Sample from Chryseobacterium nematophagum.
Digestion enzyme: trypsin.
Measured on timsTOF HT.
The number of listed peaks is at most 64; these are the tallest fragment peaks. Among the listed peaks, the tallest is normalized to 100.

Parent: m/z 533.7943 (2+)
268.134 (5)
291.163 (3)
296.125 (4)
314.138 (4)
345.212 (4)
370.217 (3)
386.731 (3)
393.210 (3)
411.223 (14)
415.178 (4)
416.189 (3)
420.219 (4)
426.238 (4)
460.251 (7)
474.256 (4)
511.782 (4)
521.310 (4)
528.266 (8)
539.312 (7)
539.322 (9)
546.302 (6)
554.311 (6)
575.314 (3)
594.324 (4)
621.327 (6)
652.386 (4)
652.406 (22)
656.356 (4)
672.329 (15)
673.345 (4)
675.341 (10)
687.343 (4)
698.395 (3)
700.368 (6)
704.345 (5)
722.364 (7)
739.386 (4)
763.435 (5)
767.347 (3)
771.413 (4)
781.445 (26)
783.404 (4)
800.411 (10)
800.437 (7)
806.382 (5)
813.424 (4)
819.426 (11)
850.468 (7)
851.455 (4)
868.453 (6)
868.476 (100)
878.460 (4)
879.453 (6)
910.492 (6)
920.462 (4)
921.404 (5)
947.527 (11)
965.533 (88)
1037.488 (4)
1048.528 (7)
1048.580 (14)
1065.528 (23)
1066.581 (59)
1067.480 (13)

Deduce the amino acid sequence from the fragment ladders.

Given a precursor m/z of 533.7943 and a charge of 2+, the neutral mass equals 1065.574 Da.

The y series goes from the C-terminus, and its starting value is water plus a proton (19.018):
y ion 411.223: +392.205 = residues not identified by this step
y ion 539.322: +128.099 = K
y ion 652.406: +113.084 = L/I
y ion 781.445: +129.039 = E
y ion 868.476: +87.031 = S
y ion 965.533: +97.057 = P
From the last y ion to the intact peptide (MH+): 101.05 = T

Starting from a proton (1.007), the b series reads from the N-terminus:
b ion 415.178: +414.171 = residues not identified by this step
b ion 528.266: +113.088 = L/I
b ion 656.356: +128.090 = K
b ion 819.426: +163.070 = Y
b ion 920.462: +101.036 = T
From the last b ion to the whole peptide (MH+ - H2O): 128.11 = K

For the matched peptide, TPSELKYTK, the calculated mass is 1065.571 Da. Caveat: nothing in these steps tells L from I.

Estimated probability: 99%
Ions assigned:
- b3-18, 268.134
- y3-18, 393.210
- y3, 411.223
- b4, 415.178
- y8-18^2, 474.256
- y4-18, 521.310
- b5, 528.266
- y4, 539.322
- y5, 652.406
- b6, 656.356
- y6-18, 763.435
- y6, 781.445
- b7, 819.426
- y7-18, 850.468
- y7-17, 851.455
- y7, 868.476
- b8, 920.462
- y8-18, 947.527
- y8, 965.533
- parent, 1066.581